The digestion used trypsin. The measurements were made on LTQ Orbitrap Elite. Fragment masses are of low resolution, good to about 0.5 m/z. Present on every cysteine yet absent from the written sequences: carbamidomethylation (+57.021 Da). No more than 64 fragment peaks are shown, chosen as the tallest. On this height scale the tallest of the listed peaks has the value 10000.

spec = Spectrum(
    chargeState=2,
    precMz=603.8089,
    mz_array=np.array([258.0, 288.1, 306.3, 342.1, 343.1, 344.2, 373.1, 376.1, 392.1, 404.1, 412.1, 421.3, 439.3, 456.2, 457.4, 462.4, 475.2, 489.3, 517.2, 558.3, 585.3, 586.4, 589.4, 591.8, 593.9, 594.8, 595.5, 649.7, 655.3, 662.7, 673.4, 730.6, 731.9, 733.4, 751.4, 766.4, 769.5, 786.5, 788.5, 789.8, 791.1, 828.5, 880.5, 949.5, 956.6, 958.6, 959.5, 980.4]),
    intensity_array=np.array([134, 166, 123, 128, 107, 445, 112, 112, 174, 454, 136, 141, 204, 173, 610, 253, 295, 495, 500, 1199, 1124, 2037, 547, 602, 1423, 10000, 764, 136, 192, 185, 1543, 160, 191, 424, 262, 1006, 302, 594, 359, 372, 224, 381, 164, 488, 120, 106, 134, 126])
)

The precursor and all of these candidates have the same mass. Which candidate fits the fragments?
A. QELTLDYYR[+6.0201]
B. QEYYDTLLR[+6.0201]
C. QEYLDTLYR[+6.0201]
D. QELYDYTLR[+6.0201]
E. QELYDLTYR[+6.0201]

Choice C (QEYLDTLYR[+6.0201]). Matched b and y ions by option: 5 for A, 5 for B, 10 for C, 6 for D and 7 for E.

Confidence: 99%
Labelled peaks:
y2 344.2
y3 457.4
y4 558.3
y5 673.4
y6 786.5
y7 949.5
y3-H2O 439.3
y6-NH3 769.5
b3-NH3 404.1
b4-NH3 517.2
b6-NH3 733.4
prec-H2O^2+ 594.8